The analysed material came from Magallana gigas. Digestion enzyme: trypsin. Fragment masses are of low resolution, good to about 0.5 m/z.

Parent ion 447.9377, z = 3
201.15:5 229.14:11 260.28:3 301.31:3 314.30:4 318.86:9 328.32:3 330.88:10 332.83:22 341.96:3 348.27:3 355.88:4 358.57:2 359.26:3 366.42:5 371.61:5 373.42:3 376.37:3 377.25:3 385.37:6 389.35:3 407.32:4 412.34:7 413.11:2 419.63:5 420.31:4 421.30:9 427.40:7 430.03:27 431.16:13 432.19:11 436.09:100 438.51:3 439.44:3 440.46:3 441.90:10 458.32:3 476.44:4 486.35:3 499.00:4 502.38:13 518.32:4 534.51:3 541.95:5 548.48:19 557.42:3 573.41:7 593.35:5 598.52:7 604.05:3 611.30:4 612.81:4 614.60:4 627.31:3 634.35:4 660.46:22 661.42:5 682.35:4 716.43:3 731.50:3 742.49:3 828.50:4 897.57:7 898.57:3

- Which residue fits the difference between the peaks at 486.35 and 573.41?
  Measured gap 87.06 versus residue mass 87.03: a match to serine (S).

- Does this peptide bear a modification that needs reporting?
  No, nothing to report.

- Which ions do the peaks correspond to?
  260.28 = y2 +IK | 373.42 = y3 +L | 486.35 = y4 +L | 573.41 = y5 +S | 660.46 = y6 +S | 330.88 = y6++ | 731.50 = y7 +A | 458.32 = y9++ +PS | 557.42 = y11++ +VV | 229.14 = b2 +VE | 328.32 = b3 +V | 427.40 = b4 +V | 611.30 = b6 +PS | 682.35 = b7 +A | 548.48 = y11-H2O++ | 332.83 = b7-H2O++ | 201.15 = a2 | 441.90 = p-H2O+++ | 661.42 = y6 M+1

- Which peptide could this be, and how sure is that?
  1. VEVVPSASSLLIK | very high